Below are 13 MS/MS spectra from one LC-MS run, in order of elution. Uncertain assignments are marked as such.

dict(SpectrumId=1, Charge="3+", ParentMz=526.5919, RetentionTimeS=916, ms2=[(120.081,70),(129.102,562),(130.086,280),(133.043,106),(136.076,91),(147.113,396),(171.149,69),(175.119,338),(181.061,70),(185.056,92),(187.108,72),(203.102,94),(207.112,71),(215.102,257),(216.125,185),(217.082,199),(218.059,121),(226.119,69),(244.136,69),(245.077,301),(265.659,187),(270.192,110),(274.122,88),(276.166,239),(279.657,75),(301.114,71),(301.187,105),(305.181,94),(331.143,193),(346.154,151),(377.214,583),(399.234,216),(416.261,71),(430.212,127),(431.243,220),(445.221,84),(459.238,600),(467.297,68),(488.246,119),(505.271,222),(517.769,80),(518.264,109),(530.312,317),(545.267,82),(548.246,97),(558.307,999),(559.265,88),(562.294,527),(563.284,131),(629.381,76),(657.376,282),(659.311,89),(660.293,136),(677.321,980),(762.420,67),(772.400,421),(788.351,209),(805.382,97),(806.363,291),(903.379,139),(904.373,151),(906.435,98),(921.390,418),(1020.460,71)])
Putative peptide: M[Oxidation]LTTVDEVLDFIK with a potassium ion in place of a proton (+37.956 Da); the site is not settled, probability 35%; alternatively anything else, probability 65%
Neutral mass: 1576.754 Da
What each peak is:
  120.081 imm F
  129.102 y1-H2O
  130.086 y1-NH3
  147.113 y1
  562.294 b5
  659.311 y11(2+)
  677.321 b6
  772.400 y6
  788.351 b7-H2O
  806.363 b7

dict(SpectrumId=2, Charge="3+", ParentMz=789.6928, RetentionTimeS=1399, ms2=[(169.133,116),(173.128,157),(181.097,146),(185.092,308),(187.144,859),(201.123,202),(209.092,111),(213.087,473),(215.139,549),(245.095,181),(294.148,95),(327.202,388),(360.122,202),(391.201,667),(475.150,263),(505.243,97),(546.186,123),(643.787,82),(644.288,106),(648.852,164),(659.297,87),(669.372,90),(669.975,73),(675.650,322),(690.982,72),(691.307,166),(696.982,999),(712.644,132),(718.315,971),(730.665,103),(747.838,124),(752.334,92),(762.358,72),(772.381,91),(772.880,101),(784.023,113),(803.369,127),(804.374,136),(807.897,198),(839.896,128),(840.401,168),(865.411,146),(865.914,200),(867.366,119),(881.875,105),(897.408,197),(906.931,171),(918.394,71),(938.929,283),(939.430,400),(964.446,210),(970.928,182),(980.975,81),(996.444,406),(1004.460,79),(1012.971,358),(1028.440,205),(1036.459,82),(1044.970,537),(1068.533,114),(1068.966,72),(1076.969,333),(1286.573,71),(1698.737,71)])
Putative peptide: LTPDM[Oxidation]DALIRQDDNTM[Dioxidation]NPMK, probability 25%; alternatively LTPDM[Oxidation]DALIRQDDNTMNPM[Dioxidation]K, probability 15%; alternatively anything else, probability 60%
Neutral mass: 2366.057 Da
What each peak is for the leading candidate:
  187.144 a2
  215.139 b2
  360.122 int PDM[Oxidation]
  475.150 int PDM[Oxidation]D
  546.186 int PDM[Oxidation]DA
  718.315 y18(3+)
  747.838 y12(2+)
  784.023 prec-NH3(3+)
  804.374 y13(2+)
  839.896 y14(2+)
  840.401 y14(2+) M+1
  867.366 y7
  897.408 y15(2+)
  938.929 y16-CH4SO(2+)
  939.430 y16-CH4SO(2+) M+1
  970.928 y16(2+)
  996.444 y17-CH4SO(2+)
  1028.440 y17(2+)
  1036.459 b18-H2O(2+)
  1044.970 y18-CH4SO(2+)
  1076.969 y18(2+)

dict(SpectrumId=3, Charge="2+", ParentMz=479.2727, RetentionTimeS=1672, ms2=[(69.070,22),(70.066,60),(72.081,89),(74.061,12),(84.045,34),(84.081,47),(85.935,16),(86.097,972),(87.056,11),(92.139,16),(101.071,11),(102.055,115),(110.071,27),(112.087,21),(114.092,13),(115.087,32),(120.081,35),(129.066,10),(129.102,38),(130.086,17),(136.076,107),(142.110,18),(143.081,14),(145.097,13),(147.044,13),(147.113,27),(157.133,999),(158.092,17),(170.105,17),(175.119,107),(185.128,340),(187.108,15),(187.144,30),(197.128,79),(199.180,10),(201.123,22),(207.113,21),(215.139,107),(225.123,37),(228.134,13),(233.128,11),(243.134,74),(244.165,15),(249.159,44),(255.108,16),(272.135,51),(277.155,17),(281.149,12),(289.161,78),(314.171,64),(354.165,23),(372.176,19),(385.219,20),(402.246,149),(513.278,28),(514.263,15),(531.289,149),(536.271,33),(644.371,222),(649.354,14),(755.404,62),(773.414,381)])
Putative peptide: no peptide assigned
Neutral mass: 956.531 Da

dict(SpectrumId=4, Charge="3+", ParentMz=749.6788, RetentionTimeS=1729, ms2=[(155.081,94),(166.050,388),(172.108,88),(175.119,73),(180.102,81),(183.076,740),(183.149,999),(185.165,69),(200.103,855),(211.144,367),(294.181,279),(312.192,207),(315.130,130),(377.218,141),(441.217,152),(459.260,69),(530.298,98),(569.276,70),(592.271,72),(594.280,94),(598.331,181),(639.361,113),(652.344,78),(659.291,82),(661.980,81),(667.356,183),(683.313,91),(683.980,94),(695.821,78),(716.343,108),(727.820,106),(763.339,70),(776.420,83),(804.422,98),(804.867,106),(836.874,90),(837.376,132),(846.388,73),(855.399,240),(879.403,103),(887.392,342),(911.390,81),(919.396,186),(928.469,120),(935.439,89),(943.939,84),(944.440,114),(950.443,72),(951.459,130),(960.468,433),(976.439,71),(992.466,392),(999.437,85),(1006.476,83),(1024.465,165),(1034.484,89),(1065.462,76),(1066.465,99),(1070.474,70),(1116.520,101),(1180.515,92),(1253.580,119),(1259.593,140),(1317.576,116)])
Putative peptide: AQPITFAHHMM[Dioxidation]AYFQM[Oxidation]FK, probability 25%; alternatively AQPITFAHHM[Dioxidation]MAYFQM[Oxidation]FK, probability 15%; alternatively anything else, probability 60%
Neutral mass: 2246.015 Da
What each peak is for the leading candidate:
  172.108 a2
  183.076 b2-NH3
  200.103 b2
  294.181 y2
  312.192 int PIT
  377.218 y3-CH4SO
  441.217 y3
  459.260 int PITF
  530.298 int PITFA
  569.276 y4
  652.344 y5-CH4SO
  667.356 int PITFAH
  683.313 y16(3+)
  716.343 y5
  879.403 y6
  887.392 y14-CH4SO(2+)
  919.396 y14(2+)
  950.443 y7
  992.466 y16-CH4SO(2+)
  1024.465 y16(2+)
  1180.515 y9-CH4SO
  1317.576 y10-CH4SO

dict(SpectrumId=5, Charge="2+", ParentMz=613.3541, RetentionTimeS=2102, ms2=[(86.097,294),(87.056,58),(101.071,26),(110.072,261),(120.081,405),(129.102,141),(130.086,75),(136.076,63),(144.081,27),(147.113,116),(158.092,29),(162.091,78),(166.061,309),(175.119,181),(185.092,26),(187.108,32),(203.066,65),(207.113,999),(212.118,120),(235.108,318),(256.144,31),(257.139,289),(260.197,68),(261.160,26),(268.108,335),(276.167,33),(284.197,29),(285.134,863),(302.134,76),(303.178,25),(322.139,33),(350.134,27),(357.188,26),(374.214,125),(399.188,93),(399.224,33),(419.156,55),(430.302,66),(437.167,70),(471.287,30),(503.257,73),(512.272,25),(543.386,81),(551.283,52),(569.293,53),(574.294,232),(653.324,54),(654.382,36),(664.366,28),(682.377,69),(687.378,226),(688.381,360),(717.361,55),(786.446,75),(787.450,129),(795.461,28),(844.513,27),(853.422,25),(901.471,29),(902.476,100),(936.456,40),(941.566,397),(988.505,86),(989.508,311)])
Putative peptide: FHPSVN[Deamidated]LGIIK, probability 95%
Protein: Glutamate dehydrogenase (Cthe_0374, A3DCD3) | Neutral mass: 1224.694 Da
What each peak is:
  86.097 imm L/I
  110.072 imm H
  120.081 imm F
  129.102 y1-H2O
  130.086 y1-NH3
  147.113 y1
  257.139 a2
  260.197 y2
  284.197 int LGI
  285.134 b2
  302.134 int SVN[Deamidated]
  399.188 int PSVN[Deamidated]
  399.224 int N[Deamidated]LGI
  430.302 y4
  471.287 y9(2+)
  512.272 int PSVN[Deamidated]L
  543.386 y5
  569.293 int PSVN[Deamidated]LG
  844.513 y8
  853.422 b8
  941.566 y9

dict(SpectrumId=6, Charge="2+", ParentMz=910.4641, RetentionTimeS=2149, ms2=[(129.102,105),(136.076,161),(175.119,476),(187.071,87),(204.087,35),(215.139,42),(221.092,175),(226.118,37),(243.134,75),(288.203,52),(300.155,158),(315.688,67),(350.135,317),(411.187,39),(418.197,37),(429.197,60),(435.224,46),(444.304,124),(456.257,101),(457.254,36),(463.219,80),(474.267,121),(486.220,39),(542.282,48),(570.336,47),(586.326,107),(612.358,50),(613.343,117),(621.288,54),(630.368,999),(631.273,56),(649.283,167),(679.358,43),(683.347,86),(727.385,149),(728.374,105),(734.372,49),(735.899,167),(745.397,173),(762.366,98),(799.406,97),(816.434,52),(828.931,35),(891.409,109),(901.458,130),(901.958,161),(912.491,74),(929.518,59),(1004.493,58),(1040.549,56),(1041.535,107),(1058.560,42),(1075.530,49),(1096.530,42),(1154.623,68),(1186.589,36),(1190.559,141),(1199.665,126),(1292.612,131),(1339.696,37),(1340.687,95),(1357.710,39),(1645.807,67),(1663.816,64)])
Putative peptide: YGELGEIELAN[Deamidated]GEIRR, probability 99%
Protein: V-type ATP synthase beta chain (atpB, A3DHP1) | Neutral mass: 1818.914 Da
What each peak is:
  136.076 imm Y
  175.119 y1
  187.071 int GE
  215.139 int EL-CO
  221.092 b2
  243.134 int EL
  300.155 int GEL
  350.135 b3
  429.197 int ELGE
  435.224 a4
  444.304 y3
  456.257 y8-H2O(2+)
  463.219 b4
  586.326 y10(2+)
  612.358 y5-H2O
  613.343 y5-NH3
  621.288 a6
  630.368 y5
  631.273 b6-H2O
  649.283 b6
  679.358 y12(2+)
  727.385 y6-H2O
  728.374 y6-NH3
  734.372 a7
  735.899 y13(2+)
  745.397 y6
  762.366 b7
  799.406 y7-NH3
  816.434 y7
  828.931 y15(2+)
  891.409 b8
  901.458 prec-H2O(2+)
  901.958 prec-NH3(2+)
  912.491 y8-NH3
  929.518 y8
  1004.493 b9
  1040.549 y9-H2O
  1041.535 y9-NH3
  1058.560 y9
  1075.530 b10
  1154.623 y10-NH3
  1190.559 b11
  1339.696 y12-H2O
  1340.687 y12-NH3
  1357.710 y12
  1645.807 b15

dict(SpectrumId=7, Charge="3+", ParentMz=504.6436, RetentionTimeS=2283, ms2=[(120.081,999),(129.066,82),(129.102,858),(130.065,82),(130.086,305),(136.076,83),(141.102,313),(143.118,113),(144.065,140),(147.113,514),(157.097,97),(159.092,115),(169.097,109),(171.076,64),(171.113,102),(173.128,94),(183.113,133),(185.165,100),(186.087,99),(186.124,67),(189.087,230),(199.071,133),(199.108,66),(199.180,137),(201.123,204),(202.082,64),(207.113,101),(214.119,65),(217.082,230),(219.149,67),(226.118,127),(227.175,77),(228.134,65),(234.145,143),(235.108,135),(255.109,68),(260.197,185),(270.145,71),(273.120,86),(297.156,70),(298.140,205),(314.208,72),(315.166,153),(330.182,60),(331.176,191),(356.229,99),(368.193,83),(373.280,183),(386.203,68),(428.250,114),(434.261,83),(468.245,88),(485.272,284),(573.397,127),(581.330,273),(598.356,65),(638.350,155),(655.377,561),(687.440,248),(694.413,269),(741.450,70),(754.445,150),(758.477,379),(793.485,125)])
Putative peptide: K[Carbamidomethyl]GIELGVANSILIK, probability 70%; alternatively anything else, probability 30%
Neutral mass: 1510.909 Da
What each peak is:
  129.102 y1-H2O
  130.086 y1-NH3
  147.113 y1
  226.118 b2-NH3
  228.134 int GVA
  255.109 int ANS-H2O
  260.197 y2
  273.120 int ANS
  297.156 int NSI-H2O
  314.208 int SIL
  315.166 int NSI
  356.229 b3
  373.280 y3
  386.203 int ANSI
  428.250 int NSIL
  468.245 b4-NH3
  485.272 b4
  573.397 y5
  581.330 b5-NH3
  598.356 b5
  638.350 b6-NH3
  655.377 b6
  687.440 y6
  741.450 y7-NH3
  754.445 b7
  758.477 y7

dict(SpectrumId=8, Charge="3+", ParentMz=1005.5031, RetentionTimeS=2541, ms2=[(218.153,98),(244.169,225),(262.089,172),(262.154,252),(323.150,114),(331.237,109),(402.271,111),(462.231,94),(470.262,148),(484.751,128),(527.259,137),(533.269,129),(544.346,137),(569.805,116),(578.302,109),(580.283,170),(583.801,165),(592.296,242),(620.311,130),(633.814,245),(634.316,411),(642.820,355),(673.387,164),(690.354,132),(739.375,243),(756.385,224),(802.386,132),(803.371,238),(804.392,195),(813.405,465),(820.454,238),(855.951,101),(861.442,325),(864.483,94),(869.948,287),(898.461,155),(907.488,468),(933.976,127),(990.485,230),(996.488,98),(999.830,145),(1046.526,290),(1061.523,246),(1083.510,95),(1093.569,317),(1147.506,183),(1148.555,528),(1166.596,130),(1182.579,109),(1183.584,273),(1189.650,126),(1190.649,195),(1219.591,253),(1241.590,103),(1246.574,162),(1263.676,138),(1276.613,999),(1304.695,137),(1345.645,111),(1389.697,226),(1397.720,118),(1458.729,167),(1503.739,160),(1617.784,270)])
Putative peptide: LGAYQ[Deamidated]NRLEHTINNLGASAENLTAAESR, probability 55%; alternatively LGAYQN[Deamidated]RLEHTINNLGASAENLTAAESR, probability 40%
Protein: Flagellin (fla, L7VMT1) | Neutral mass: 3013.487 Da
What each peak is for the leading candidate:
  262.154 y2
  462.231 y4
  533.269 y5
  592.296 b10(2+)
  633.814 b11-H2O(2+)
  634.316 y6
  642.820 b11(2+)
  690.354 b12-H2O(2+)
  756.385 b13(2+)
  813.405 b14(2+)
  861.442 y8
  869.948 b15(2+)
  898.461 b16(2+)
  933.976 b17(2+)
  990.485 y9
  999.830 prec-NH3(3+)
  1046.526 b9
  1061.523 y10
  1148.555 y11
  1182.579 b22-NH3(2+)
  1183.584 b10
  1219.591 y12
  1276.613 y13
  1389.697 y14
  1397.720 b12
  1503.739 y15
  1617.784 y16

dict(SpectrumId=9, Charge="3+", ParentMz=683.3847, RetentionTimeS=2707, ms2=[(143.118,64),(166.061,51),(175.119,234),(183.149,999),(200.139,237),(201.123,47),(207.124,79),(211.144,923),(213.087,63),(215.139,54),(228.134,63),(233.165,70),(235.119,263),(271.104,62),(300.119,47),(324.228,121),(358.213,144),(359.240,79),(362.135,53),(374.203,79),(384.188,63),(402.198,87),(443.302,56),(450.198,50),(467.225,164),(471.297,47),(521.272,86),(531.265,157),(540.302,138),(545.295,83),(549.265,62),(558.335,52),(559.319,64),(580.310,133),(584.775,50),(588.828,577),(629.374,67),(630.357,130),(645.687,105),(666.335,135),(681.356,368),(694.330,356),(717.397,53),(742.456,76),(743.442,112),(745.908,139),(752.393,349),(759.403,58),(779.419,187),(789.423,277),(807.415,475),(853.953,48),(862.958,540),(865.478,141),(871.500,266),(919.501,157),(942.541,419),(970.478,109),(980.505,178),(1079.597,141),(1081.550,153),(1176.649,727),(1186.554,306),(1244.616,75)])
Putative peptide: LPIFSGSGLPHAQLAAQ[Deamidated]IAR, probability 85%; alternatively LPIFSGSGLPHAQ[Deamidated]LAAQIAR, probability 10%
Neutral mass: 2047.132 Da
What each peak is for the leading candidate:
  175.119 y1
  183.149 a2
  207.124 int PH-CO
  211.144 b2
  235.119 int PH
  324.228 b3
  358.213 int PIF
  359.240 y3
  443.302 a4
  471.297 b4
  540.302 y10(2+)
  558.335 b5
  559.319 y5
  588.828 y11(2+)
  630.357 y6
  645.687 y19(3+)
  717.397 y14(2+)
  743.442 y7
  745.908 y15(2+)
  759.403 b8
  789.423 y16(2+)
  853.953 y17-H2O(2+)
  862.958 y17(2+)
  871.500 y8
  919.501 y18(2+)
  942.541 y9
  1079.597 y10
  1176.649 y11

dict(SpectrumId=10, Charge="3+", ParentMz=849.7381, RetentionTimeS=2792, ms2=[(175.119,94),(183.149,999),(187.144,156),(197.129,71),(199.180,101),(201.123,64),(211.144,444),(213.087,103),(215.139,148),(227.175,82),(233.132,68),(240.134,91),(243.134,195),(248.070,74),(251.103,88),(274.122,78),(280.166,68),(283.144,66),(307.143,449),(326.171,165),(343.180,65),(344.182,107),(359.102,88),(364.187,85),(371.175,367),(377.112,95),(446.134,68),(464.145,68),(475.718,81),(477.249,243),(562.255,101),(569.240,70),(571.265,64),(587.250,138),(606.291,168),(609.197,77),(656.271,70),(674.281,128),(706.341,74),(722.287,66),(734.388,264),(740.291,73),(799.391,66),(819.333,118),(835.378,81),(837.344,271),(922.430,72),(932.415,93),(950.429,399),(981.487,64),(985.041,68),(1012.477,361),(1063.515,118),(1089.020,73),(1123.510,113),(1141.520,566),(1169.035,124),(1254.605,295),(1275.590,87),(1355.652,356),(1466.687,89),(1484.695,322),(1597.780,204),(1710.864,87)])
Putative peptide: PLC[Carbamidomethyl]SESYLLETIEYDKEGIC[Carbamidomethyl]K, probability 99%
Protein: DUF1911 domain-containing protein (Cthe_1196, A3DEP9) | Neutral mass: 2546.192 Da
What each peak is:
  183.149 a2
  187.144 int TI-CO
  197.129 int TI-H2O
  199.180 int LL-CO
  211.144 b2
  215.139 int TI
  227.175 int LL
  243.134 int LE
  248.070 int C[Carbamidomethyl]S
  251.103 int SY
  274.122 int LC[Carbamidomethyl]
  307.143 y2
  326.171 int LET-H2O
  343.180 a3
  344.182 int LET
  359.102 int C[Carbamidomethyl]SE-H2O
  364.187 int SYL
  371.175 b3
  377.112 int C[Carbamidomethyl]SE
  464.145 int C[Carbamidomethyl]SES
  477.249 y4
  562.255 y9-H2O(2+)
  569.240 b5-H2O
  571.265 y9(2+)
  587.250 b5
  606.291 y5
  656.271 b6-H2O
  674.281 b6
  734.388 y6
  799.391 y13(2+)
  819.333 b7-H2O
  837.344 b7
  922.430 a8
  932.415 b8-H2O
  950.429 b8
  1012.477 y8
  1063.515 b9
  1089.020 y18(2+)
  1123.510 y9-H2O
  1141.520 y9
  1169.035 y19(2+)
  1254.605 y10
  1275.590 b11-H2O
  1355.652 y11
  1466.687 y12-H2O
  1484.695 y12
  1597.780 y13
  1710.864 y14

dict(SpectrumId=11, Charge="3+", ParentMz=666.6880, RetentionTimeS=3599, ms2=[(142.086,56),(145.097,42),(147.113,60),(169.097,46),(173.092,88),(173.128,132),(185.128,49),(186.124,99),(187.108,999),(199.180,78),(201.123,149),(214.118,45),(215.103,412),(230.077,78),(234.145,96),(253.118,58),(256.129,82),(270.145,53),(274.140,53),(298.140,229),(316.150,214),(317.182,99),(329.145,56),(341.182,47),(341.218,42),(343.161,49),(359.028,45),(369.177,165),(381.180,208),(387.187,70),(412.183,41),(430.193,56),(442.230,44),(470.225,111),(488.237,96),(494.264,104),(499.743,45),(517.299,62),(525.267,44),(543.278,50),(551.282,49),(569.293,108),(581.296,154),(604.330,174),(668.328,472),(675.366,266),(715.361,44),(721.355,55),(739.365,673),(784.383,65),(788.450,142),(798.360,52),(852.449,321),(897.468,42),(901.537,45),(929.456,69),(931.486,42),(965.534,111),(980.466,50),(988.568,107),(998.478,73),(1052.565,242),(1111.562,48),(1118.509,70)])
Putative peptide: DVTATVENLSLIASSIM[Oxidation]SK with an M+3 precursor, probability 98%
Protein: Pyrimidine-nucleoside phosphorylase (SAMN05660923_02551, A0A1H3CU02) | Neutral mass: 1997.042 Da (M+3 peak)
What each peak is:
  145.097 int TA-CO
  147.113 y1
  173.092 int TA
  173.128 int VT-CO
  185.128 int IA
  187.108 a2
  201.123 int VT
  215.103 b2
  234.145 y2
  256.129 int TAT-H2O
  274.140 int TAT
  298.140 b3-H2O
  316.150 b3
  317.182 y3-CH4SO
  343.161 int VEN
  369.177 b4-H2O
  381.180 y3
  387.187 b4
  470.225 b5-H2O
  488.237 b5
  494.264 y4
  517.299 y5-CH4SO
  569.293 b6-H2O
  581.296 y5
  604.330 y6-CH4SO
  668.328 y6
  675.366 y7-CH4SO
  721.355 y7-H2O
  739.365 y7
  788.450 y8-CH4SO
  852.449 y8
  901.537 y9-CH4SO
  965.534 y9
  988.568 y10-CH4SO
  1052.565 y10

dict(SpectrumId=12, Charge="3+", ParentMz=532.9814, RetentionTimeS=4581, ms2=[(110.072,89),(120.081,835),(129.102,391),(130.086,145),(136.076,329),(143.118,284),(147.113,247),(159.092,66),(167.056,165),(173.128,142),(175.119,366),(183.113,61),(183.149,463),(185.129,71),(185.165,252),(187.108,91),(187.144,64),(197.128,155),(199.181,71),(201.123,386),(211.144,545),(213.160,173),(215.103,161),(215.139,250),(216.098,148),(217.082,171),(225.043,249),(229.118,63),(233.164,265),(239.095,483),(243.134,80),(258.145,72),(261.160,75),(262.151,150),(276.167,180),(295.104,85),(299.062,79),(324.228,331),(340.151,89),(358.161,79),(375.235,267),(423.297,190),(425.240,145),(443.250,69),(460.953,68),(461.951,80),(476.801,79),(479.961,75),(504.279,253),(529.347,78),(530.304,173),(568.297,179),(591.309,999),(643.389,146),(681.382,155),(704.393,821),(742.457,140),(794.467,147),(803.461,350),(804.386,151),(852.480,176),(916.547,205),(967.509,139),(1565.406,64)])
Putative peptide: ELDIPLLVLSQ[Deamidated]LSR, probability 99%
Protein: Replicative DNA helicase (dnaB, B5Y879) | Neutral mass: 1595.922 Da
What each peak is:
  175.119 y1
  215.139 a2
  243.134 b2
  262.151 y2
  324.228 int IPL
  340.151 b3-H2O
  358.161 b3
  375.235 y3
  423.297 int PLLV
  443.250 int LSQ[Deamidated]L
  504.279 y4
  568.297 b5
  591.309 y5
  681.382 b6
  704.393 y6
  794.467 b7
  803.461 y7
  916.547 y8

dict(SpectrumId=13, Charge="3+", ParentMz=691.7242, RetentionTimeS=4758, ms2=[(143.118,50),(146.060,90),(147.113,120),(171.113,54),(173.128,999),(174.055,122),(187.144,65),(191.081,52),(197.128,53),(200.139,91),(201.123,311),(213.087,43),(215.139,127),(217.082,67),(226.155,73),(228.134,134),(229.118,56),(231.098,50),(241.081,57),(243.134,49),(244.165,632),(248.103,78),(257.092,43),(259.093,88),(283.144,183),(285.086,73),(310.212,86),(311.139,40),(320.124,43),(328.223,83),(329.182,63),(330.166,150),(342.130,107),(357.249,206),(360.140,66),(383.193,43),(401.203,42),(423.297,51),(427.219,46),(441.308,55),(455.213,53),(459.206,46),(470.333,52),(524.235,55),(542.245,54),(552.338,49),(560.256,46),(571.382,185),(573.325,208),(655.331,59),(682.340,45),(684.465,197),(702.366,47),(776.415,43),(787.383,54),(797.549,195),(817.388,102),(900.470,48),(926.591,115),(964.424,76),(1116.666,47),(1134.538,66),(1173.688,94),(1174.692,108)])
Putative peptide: SIEETLNLGW[Trp->Kynurenin]ELLTILPK, probability 90%
Protein: V-type ATP synthase beta chain (atpB, F4LR49) | Neutral mass: 2072.151 Da
What each peak is:
  143.118 int LG-CO
  147.113 y1
  171.113 int LG
  173.128 a2
  187.144 int TL-CO
  197.128 int TL-H2O
  200.139 int LN-CO
  201.123 b2
  213.087 int ET-H2O
  215.139 int TL
  226.155 y2-H2O
  228.134 int LN
  231.098 int ET
  241.081 int EE-H2O
  243.134 int IE
  244.165 y2
  248.103 int GW[Trp->Kynurenin]
  259.093 int EE
  310.212 int LLT-H2O
  320.124 int W[Trp->Kynurenin]E
  328.223 int LLT
  329.182 int TLN
  330.166 b3
  342.130 int EET-H2O
  357.249 y3
  360.140 int EET
  441.308 int LLTI
  459.206 b4
  470.333 y4
  542.245 b5-H2O
  560.256 b5
  571.382 y5
  655.331 b6-H2O
  684.465 y6
  787.383 b7
  797.549 y7
  900.470 b8
  926.591 y8
  1116.666 y9
  1173.688 y10
  1174.692 y10 M+1

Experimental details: Recorded for this sample: organism: SEM1b microbial consortium (Ruminiclostridium thermocellum, Coprothermobacter proteolyticus, Methanothermobacter thermautotrophicus and others); material: cells from culture; medium: spruce cellulose medium; time: 23 h. Protease for the digest: trypsin. The fragmentation method was HCD, and the measurements were made on Q Exactive.